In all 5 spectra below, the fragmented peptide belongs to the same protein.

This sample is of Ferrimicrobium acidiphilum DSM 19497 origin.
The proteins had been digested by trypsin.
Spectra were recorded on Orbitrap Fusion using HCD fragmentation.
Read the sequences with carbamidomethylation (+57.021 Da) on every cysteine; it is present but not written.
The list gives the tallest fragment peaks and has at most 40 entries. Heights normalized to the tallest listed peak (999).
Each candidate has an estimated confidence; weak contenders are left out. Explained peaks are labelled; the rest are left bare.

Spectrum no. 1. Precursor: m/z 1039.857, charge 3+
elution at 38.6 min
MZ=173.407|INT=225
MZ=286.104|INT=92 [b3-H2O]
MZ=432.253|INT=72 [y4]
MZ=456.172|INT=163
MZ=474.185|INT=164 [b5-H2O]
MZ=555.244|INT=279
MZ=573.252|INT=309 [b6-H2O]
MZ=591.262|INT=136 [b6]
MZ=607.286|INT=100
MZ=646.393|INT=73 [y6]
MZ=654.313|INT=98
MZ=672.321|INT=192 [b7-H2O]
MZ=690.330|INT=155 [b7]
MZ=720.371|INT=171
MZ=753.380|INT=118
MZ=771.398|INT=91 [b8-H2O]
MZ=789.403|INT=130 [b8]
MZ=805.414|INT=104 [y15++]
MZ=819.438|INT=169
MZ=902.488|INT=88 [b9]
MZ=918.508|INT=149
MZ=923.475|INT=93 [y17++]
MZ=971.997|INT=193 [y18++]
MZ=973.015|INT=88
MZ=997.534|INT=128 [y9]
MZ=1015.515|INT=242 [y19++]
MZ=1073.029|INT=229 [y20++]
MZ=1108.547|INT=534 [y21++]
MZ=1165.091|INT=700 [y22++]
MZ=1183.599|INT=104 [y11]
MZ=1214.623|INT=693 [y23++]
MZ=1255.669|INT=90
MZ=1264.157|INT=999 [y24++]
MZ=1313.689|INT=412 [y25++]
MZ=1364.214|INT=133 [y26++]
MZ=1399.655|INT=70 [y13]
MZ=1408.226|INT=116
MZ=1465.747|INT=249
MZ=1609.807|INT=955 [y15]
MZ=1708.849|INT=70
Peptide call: STDSTVVVLADSPHVPLTN(+0.98)ADSTYLTGLSR, 95%

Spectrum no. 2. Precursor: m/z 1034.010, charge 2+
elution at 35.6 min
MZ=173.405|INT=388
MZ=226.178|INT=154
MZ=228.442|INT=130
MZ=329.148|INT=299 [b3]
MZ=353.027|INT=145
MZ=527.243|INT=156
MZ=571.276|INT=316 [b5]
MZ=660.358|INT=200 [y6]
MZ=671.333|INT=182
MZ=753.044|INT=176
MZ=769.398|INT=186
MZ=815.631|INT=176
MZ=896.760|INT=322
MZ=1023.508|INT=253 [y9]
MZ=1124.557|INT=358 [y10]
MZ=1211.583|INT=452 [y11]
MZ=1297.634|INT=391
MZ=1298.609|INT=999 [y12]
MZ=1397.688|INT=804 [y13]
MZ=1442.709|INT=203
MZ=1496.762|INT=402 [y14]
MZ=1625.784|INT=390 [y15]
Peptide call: AEQIEVVSSTSQ(+0.98)FN(+0.98)DIGIK, 95%

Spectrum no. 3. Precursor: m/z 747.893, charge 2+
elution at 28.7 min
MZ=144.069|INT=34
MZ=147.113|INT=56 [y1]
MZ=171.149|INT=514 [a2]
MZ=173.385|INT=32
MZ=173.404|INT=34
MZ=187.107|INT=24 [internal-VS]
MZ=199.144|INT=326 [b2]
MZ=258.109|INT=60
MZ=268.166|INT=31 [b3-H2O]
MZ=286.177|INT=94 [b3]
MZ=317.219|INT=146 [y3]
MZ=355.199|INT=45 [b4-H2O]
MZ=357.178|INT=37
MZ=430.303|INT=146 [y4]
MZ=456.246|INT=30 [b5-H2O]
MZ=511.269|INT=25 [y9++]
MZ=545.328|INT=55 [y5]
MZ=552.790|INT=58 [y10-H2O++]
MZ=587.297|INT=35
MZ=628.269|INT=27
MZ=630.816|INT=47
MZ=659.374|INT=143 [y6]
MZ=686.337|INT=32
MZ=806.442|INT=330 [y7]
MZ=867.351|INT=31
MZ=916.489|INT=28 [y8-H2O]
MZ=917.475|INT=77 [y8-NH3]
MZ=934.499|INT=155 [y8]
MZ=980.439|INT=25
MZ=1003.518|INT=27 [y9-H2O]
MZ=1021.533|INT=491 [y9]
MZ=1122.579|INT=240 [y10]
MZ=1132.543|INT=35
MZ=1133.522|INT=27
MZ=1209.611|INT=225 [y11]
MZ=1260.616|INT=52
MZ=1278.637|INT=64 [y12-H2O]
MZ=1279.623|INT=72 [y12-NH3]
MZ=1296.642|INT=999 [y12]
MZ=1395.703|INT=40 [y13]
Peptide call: VVSSTSQFNDIGIK, 99%

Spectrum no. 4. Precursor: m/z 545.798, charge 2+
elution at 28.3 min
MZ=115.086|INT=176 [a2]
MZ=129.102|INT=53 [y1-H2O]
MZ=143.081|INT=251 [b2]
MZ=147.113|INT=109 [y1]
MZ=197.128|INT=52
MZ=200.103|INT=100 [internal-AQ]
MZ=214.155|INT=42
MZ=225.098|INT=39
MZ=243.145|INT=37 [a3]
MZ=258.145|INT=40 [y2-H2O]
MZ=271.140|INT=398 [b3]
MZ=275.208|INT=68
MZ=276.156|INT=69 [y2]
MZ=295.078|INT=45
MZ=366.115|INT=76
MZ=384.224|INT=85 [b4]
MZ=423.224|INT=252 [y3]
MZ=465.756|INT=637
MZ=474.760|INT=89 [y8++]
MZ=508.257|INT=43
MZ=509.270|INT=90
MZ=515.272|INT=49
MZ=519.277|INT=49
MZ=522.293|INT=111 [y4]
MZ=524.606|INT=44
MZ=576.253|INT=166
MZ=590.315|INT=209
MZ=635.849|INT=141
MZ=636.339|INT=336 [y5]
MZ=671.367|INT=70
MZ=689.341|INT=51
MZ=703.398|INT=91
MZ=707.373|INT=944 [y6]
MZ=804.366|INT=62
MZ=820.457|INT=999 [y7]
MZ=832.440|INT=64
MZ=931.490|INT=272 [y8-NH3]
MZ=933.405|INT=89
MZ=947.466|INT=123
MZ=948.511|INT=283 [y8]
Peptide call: AAQLANVFQ(+0.98)K, 99%

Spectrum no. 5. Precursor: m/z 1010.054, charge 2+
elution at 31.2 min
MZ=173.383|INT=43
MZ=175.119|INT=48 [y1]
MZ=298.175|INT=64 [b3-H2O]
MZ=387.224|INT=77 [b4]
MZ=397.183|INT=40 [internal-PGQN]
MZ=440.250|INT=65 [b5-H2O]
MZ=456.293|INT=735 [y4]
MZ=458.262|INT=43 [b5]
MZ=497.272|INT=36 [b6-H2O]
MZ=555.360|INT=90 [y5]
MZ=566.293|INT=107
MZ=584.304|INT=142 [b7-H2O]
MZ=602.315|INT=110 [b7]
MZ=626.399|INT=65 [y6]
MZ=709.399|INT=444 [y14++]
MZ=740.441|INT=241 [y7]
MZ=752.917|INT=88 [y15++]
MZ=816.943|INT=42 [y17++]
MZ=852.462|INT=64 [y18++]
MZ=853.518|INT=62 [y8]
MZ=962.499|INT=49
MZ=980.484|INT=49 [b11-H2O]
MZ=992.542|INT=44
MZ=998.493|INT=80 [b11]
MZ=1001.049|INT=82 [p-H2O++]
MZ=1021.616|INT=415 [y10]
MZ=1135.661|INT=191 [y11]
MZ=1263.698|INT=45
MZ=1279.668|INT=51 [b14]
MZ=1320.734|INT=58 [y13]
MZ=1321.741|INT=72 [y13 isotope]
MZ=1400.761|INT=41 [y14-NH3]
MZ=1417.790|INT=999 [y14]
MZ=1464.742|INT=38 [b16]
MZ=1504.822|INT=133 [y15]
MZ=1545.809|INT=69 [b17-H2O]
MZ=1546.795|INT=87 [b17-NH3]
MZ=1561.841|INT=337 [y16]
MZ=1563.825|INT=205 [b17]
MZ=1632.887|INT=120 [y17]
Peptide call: TTLAAGSPGQNPAINAVPAIR, 99%

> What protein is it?
Membrane transport protein mmpL8 (mmpL8, A0A0D8FY34).

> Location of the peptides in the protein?
AAQLANVFQK (58-67), STDSTVVVLADSPHVPLTNADSTYLTGLSR (68-97), AEQIEVVSSTSQFNDIGIK (119-137), VVSSTSQFNDIGIK (124-137), TTLAAGSPGQNPAINAVPAIR (522-542).

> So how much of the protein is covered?
The covered part amounts to 80 of 782 residues (10%).